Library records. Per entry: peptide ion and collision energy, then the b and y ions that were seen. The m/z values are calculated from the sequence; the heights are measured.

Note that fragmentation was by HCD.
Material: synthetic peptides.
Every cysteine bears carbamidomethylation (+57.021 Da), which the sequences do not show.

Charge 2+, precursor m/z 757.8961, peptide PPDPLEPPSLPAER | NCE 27
175.119 [7] (y1)
310.140 [43] (b3)
407.193 [1] (b4)
433.740 [7] (y8(2+))
472.251 [5] (y4)
520.277 [6] (b5)
603.330 [9] (y11(2+))
649.319 [52] (b6)
660.843 [1] (y12(2+))
709.370 [11] (y13(2+))
769.420 [5] (y7)
866.473 [100] (y8)
995.516 [10] (y9)
1043.541 [5] (b10)
1205.652 [35] (y11)
1320.679 [3] (y12)
1340.673 [4] (b13)

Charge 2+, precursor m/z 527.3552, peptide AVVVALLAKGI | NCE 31
132.102 [29] (y1)
171.113 [89] (b2)
189.123 [13] (y2)
270.181 [100] (b3)
317.218 [37] (y3)
369.250 [39] (b4)
388.255 [34] (y4)
440.287 [21] (b5)
501.340 [36] (y5)
553.371 [20] (b6)
614.424 [45] (y6)
685.461 [87] (y7)
784.529 [65] (y8)
883.598 [35] (y9)

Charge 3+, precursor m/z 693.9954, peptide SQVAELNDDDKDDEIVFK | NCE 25
147.113 [3] (y1)
216.098 [100] (b2)
294.181 [10] (y2)
315.166 [22] (b3)
386.203 [3] (b4)
393.250 [4] (y3)
506.334 [2] (y4)
515.246 [1] (b5)
554.780 [2] (y9(2+))
612.293 [2] (y10(2+))
726.828 [6] (y12(2+))
750.403 [1] (y6)
783.370 [15] (y13(2+))
847.891 [15] (y14(2+))
865.430 [2] (y7)
883.410 [60] (y15(2+))
932.944 [64] (y16(2+))
993.525 [5] (y8)

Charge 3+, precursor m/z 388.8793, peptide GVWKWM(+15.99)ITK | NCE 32
147.113 [56] (y1)
157.097 [57] (b2)
248.160 [73] (y2)
343.176 [5] (b3)
361.245 [47] (y3)
411.731 [20] (y6(2+))
504.770 [10] (y7(2+))
508.280 [25] (y4)
657.351 [2] (b5)
694.359 [100] (y5)
822.454 [25] (y6)

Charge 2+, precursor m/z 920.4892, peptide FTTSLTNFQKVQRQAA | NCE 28
161.092 [2] (y2)
249.123 [28] (b2)
289.151 [5] (y3)
350.171 [6] (b3)
437.203 [18] (b4)
445.252 [53] (y4)
538.304 [2] (y9(2+))
550.287 [13] (b5)
573.310 [89] (y5)
595.325 [11] (y10(2+))
634.338 [4] (b11(2+))
645.849 [32] (y11(2+))
651.335 [10] (b6)
672.379 [75] (y6)
702.391 [31] (y12(2+))
745.907 [62] (y13(2+))
765.378 [8] (b7)
776.418 [34] (b13(2+))
796.431 [99] (y14(2+))
800.474 [59] (y7)
840.447 [37] (b14(2+))
846.955 [40] (y15(2+))
875.965 [82] (b15(2+))
928.532 [71] (y8)
1040.505 [7] (b9)
1075.601 [48] (y9)
1168.600 [7] (b10)
1189.644 [68] (y10)
1267.668 [25] (b11)
1290.691 [100] (y11)
1395.727 [13] (b12)
1403.775 [21] (y12)
1490.807 [16] (y13)
1591.855 [13] (y14)

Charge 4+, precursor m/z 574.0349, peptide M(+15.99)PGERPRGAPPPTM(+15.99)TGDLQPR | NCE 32
175.119 [12] (y1)
272.172 [23] (y2)
323.496 [17] (b9(3+))
355.847 [82] (b10(3+))
388.198 [6] (b11(3+))
400.230 [15] (y3)
484.740 [100] (b9(2+))
503.243 [6] (b14(3+))
513.314 [37] (y4)
533.267 [35] (b10(2+))
566.277 [11] (y10(2+))
581.793 [10] (b11(2+))
628.341 [31] (y5)
680.843 [35] (b13(2+))
685.363 [56] (y6)
754.361 [12] (b14(2+))
786.410 [70] (y7)
833.395 [5] (b16(2+))
890.909 [7] (b17(2+))
933.446 [12] (y8)
1034.494 [10] (y9)